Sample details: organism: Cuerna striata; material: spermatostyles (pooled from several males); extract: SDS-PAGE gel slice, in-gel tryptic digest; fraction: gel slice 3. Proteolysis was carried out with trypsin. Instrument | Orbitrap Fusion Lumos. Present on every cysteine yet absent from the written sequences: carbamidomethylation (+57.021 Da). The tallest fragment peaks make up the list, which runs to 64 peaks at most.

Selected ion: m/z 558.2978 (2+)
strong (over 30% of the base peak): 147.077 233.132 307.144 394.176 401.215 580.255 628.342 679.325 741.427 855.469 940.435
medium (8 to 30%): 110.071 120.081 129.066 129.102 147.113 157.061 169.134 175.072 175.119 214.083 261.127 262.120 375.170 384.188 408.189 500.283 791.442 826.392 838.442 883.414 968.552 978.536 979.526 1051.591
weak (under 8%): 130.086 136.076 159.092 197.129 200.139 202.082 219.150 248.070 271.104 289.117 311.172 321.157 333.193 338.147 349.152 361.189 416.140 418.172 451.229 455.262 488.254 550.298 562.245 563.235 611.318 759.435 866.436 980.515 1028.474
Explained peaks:
| m/z | ion |
|---|---|
| 175.119 | y1 |
| 401.215 | y3 |
| 500.283 | y4 |
| 628.342 | y5 |
| 741.427 | y6 |
| 855.469 | y7 |
| 968.552 | y8 |
| 261.127 | b2 |
| 375.170 | b3 |
| 488.254 | b4 |
| 384.188 | y3-NH3 |
| 611.318 | y5-NH3 |
| 838.442 | y7-NH3 |
| 197.129 | b2-CH4SO |
| 311.172 | b3-CH4SO |
| 233.132 | a2 |
| 455.262 | int(NIQV) |
Best hit: M[+15.9949]LNIQVPER
Probability correct: 0.99
Other contenders: nothing close
PTMs: oxidation on M1; Mass error: +0.5 ppm; Bonds covered: 7 of 8; Source protein: Complex I-49kD (g.26513, A0A1B6EN86); Protein positions: 72-80
Probable co-eluting peptide: SSGGFVWSCK/2 at m/z 557.75, with y1 147.113, b2 175.072, y2 307.144, y3 394.176, y4 580.255, y5 679.325, y6 826.392, y7 883.414, y8 940.435